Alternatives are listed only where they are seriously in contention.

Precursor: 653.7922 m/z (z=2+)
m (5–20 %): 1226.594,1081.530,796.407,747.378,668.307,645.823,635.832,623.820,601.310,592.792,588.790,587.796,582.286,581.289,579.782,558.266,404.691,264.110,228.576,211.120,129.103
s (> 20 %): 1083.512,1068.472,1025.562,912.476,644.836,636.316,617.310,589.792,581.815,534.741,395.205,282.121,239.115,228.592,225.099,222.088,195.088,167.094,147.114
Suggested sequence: THPC[Carbamidomethyl]GHPC[Carbamidomethyl]GGVK
Est. probability: 90%
Lower-ranked matches: none
Calculated mass: 1305.5707 Da
Matched intensity: 28%
Cleavages seen: 3 of 11
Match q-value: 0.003
Source protein: E3 ubiquitin-protein ligase MYCBP2 (MYCBP2, O75592)
Protein positions: 4390-4401
Fragment matches: y(1) 147.114, y(6) 617.310, y(10) 1068.472, y(10)(2+) 534.741, b(2) 239.115, y(1)-18 129.103, a(2) 211.120

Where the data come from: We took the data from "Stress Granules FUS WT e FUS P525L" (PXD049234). Sample origin: Homo sapiens. Sample conditions: material: stress granule immunoprecipitate; genotype: FUS P525L; treatment: anti-GFP pull-down (GFP-G3BP1); stress: sodium arsenite 0.5 mM. The protease used was trypsin. Which instrument and fragmentation? Orbitrap Exploris 480 and HCD.